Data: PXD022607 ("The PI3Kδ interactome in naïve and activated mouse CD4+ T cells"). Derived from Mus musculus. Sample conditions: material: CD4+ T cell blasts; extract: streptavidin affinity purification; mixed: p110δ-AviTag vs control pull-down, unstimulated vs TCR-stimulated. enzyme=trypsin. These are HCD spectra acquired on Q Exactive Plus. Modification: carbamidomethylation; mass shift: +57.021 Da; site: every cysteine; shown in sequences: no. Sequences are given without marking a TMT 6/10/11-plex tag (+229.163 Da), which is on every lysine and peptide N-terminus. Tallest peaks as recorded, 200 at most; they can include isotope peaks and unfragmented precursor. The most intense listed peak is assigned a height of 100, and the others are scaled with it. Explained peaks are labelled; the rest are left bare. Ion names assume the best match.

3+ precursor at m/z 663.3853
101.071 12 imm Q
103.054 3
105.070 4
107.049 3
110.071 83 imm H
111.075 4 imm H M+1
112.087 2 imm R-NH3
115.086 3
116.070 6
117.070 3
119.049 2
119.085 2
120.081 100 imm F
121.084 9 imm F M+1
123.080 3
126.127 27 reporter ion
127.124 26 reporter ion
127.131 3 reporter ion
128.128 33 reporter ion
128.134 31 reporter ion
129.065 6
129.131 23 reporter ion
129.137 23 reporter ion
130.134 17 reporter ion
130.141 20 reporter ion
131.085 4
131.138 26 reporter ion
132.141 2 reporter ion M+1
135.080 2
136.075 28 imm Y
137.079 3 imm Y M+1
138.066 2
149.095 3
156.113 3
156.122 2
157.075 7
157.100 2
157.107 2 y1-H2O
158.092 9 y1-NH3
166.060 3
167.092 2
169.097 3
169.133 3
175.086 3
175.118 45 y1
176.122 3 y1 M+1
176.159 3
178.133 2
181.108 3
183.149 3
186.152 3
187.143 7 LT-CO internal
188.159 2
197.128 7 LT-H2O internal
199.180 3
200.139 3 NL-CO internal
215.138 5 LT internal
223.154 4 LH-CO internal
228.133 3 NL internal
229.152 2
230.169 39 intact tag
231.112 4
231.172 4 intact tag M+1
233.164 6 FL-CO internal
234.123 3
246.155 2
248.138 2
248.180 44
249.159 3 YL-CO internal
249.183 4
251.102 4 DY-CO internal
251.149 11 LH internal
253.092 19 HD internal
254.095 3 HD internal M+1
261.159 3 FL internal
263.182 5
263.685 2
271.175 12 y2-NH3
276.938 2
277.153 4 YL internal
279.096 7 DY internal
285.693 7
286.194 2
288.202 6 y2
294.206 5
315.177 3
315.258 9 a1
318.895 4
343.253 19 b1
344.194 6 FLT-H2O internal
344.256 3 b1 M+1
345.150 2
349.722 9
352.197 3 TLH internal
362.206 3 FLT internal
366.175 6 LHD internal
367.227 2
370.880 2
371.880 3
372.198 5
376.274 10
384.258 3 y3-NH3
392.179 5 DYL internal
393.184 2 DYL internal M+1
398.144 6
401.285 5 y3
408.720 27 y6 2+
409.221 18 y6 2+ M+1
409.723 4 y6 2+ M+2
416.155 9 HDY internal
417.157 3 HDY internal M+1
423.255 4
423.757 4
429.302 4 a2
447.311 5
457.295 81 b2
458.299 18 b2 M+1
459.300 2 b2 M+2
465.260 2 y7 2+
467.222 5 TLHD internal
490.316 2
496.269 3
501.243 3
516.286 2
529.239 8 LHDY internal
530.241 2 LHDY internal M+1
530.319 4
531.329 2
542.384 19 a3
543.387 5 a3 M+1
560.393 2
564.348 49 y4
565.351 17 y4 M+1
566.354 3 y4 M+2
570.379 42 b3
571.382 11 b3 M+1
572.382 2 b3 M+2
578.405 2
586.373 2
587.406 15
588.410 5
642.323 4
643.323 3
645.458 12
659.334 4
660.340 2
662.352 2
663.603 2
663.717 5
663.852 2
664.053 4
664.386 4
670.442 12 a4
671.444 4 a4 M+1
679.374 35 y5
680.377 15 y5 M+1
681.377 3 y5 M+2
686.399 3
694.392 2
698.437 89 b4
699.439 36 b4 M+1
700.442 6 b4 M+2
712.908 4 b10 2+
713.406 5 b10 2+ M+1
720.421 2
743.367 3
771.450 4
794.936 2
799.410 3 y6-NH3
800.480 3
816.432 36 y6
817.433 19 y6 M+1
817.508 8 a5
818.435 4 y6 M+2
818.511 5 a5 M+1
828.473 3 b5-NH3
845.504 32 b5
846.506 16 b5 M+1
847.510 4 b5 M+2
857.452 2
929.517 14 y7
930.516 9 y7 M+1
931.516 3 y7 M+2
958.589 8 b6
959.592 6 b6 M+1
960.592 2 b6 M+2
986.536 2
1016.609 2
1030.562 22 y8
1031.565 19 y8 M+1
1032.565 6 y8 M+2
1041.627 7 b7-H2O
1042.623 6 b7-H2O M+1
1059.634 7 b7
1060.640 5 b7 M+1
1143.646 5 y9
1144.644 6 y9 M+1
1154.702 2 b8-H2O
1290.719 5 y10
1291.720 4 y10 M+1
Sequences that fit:
* LNLQFLTLHDYLLR 99%
PTMs: only the fixed ones
Monoisotopic mass: 1987.1458 Da
Mass error: -5.9 ppm
Intensity explained: 82%
Taxon: Mus musculus